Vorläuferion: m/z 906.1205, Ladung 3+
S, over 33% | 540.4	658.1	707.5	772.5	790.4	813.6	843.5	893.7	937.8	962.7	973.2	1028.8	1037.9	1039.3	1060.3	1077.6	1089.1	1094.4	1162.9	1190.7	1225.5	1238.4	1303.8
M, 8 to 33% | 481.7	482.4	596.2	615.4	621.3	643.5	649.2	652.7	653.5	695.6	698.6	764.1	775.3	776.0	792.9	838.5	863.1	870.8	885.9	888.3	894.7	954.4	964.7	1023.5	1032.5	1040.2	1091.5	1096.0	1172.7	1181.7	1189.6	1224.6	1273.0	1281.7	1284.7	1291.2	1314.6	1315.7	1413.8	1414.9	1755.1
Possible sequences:
* MFNHLEAPTSGEVIIDGDHIGQLSK(+8) (99%)
Chemical formula: C112[13C]6H186N30[15N]2O39S | Calculated mass: 2715.3418 Da | From protein: Methionine import ATP-binding protein MetN 2 (metN2, Q99VG8) | Organism: Staphylococcus aureus | Neutral mass: 2715.340 Da
Ions assigned:
mz,ion
1190.7,y11
1037.9,y20++
1077.6,y10
973.2,y19++
707.5,b13++
962.7,y9
1089.1,b20++
1303.8,y12
843.5,b7
1094.4,y21++
937.8,y18++
772.5,b6
813.6,y23+++
790.4,y7
658.1,b12++
540.4,y5
1238.4,b23++
1162.9,y22++
764.1,b14++
1413.8,b13
1172.7,y11-H2O or b22-H2O++
1314.6,b12
1181.7,b22++
1032.5,b19++
649.2,y19+++ or b12-H2O++
838.5,y16++
615.4,a5
698.6,b13-H2O++
1023.5,b9-H2O or b19-H2O++
652.7,y12++
596.2,y11++
653.5,y6
1281.7,b24++
1315.7,b12 isotope
1414.9,b13 isotope

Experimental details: Organism: Staphylococcus aureus subsp. aureus str. Newman. Experimental condition: strain: Newman; material: cells; medium: chemically defined medium without methionine; treatment: methionine addition after methionine deprivation; dose: 10 mM methionine. Digestion of the proteins employed trypsin. The fragment scans are low resolution (about ±0.5 m/z).